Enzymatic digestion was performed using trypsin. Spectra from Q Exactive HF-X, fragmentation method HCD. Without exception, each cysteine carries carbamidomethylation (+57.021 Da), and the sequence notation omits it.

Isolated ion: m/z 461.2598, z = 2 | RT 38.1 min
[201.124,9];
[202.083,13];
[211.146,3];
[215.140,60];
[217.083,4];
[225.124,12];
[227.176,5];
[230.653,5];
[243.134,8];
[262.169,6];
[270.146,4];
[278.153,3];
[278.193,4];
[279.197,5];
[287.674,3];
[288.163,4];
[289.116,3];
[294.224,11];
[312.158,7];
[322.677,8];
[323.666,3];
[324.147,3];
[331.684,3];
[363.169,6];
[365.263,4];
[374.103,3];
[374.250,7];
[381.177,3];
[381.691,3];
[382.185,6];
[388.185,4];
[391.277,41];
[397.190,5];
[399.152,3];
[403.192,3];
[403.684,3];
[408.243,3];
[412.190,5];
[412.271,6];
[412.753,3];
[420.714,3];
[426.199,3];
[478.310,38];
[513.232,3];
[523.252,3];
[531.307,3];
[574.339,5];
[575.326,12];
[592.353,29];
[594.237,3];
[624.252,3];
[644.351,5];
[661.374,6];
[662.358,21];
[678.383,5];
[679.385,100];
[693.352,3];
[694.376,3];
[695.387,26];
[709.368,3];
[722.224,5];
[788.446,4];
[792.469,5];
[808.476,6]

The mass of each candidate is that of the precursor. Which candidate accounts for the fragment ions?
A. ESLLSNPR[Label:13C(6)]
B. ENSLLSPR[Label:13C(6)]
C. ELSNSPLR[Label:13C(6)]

Candidate C. Tally of matched b and y ions: 4 for A, 3 for B and 7 for C.

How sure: 99%
Explained peaks:
201.124  internal-LS
202.083  internal-SN
211.146  internal-PL
215.140  a2
225.124  b2-H2O
230.653  y4-H2O^2
243.134  b2
287.674  y5-H2O^2
288.163  y5-NH3^2
289.116  internal-SNS
294.224  y2
312.158  b3-H2O
331.684  y6-NH3^2
374.250  y3-NH3
391.277  y3
426.199  b4-H2O
478.310  y4
513.232  b5-H2O
574.339  y5-H2O
575.326  y5-NH3
592.353  y5
661.374  y6-H2O
662.358  y6-NH3
679.385  y6
792.469  y7